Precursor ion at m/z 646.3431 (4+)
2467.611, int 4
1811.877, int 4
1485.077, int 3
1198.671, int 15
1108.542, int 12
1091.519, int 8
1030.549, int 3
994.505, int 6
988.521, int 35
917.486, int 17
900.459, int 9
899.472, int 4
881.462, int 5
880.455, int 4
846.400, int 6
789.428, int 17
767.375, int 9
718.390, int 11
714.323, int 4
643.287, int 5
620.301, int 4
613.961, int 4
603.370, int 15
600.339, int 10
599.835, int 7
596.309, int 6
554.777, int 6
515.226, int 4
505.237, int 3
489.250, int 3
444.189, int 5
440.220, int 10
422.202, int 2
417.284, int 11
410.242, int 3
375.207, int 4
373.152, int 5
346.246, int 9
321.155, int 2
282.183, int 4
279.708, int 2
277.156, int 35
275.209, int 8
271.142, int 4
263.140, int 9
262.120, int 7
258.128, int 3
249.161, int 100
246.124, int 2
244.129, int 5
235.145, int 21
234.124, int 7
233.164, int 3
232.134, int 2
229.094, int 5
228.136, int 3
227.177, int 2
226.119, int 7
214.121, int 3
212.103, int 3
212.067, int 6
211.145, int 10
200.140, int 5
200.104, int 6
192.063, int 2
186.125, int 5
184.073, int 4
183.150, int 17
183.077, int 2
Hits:
* YLYVDKNFINNPLAQADWAAKK [near certain, 99%]
Modified residues: none | Formula: C121H180N30O33 | Theoretical neutral mass: 2581.3329 Da | Share of listed intensity explained: 73% | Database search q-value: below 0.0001 | From protein: Myosin-9 (MYH9, P35579) | Location: 9-30 | Species: Homo sapiens | Precursor neutral mass: 2581.343 Da | Order not shown by the fragments: Y1-L2, V4-N11, P12-L13, D17-W18
Labelled peaks:
- 275.209: y2
- 346.246: y3
- 417.284: y4
- 718.390: y6
- 789.428: y7
- 917.486: y8
- 988.521: y9
- 1198.671: y11
- 599.835: y11(2+)
- 277.156: b2
- 440.220: b3
- 899.472: y8-H2O
- 900.459: y8-NH3
- 249.161: a2
- 183.150: int(PL-CO)
- 200.104: int(AQ)
- 200.140: int(AK)
- 211.145: int(PL)
- 212.103: int(NP)
- 228.136: int(IN)
- 229.094: int(NN)
- 234.124: int(NF-CO)
- 235.145: int(YV-CO)
- 244.129: int(DK)
- 262.120: int(NF)
- 263.140: int(YV)
- 271.142: int(AQA)
- 282.183: int(PLA)
- 373.152: int(ADW)
- 375.207: int(NFI)
- 410.242: int(PLAQ)
- 444.189: int(ADWA)
- 489.250: int(NFIN)
- 596.309: int(PLAQAD)
- 600.339: y11(2+) isotope

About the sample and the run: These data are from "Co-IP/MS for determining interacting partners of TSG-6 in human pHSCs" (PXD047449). The sample was taken from Homo sapiens. Sample details: material: primary hepatic stellate cells; treatment: vehicle (PBS); time: 2 h; extract: anti-His tag co-immunoprecipitation. Proteolysis: trypsin. Fragment spectra were generated by HCD and measured on Orbitrap Fusion.